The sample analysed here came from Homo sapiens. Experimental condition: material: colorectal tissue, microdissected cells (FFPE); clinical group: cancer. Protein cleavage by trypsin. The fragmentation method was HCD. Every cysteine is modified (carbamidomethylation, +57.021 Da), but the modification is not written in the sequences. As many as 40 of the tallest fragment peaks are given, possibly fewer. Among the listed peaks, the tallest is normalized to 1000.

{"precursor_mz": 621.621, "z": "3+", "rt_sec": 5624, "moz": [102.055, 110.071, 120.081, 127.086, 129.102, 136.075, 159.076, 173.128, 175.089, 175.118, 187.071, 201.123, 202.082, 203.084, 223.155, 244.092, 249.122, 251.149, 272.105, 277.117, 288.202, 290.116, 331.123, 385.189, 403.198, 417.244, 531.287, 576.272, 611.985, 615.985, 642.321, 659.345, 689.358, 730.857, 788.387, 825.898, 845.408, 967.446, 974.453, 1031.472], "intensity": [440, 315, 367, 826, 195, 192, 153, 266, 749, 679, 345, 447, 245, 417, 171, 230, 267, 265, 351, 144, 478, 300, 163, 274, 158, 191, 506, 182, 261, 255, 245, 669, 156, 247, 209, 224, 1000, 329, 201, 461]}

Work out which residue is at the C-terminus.
R, arginine.

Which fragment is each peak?
175.118 = y1 +R | 288.202 = y2 +I | 417.244 = y3 +E | 531.287 = y4 +N | 659.345 = y5 +Q | 788.387 = y6 +E | 845.408 = y7 +G | 974.453 = y8 +E | 1031.472 = y9 +G | 203.084 = b2 +AM | 290.116 = b3 +S | 403.198 = b4 +L | 642.321 = y5-17 | 272.105 = b3-18 | 385.189 = b4-18 | 175.089 = a2 | 159.076 = internal EG-28 | 173.128 = internal SL-28 | 187.071 = internal EG | 201.123 = internal SL | 202.082 = internal SN | 244.092 = internal NE | 331.123 = internal SNE | 102.055 = E immonium

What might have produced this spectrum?
1. AMSLVSNEGEGEQNEIR 0.99

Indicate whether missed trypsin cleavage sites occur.
No missed cleavages.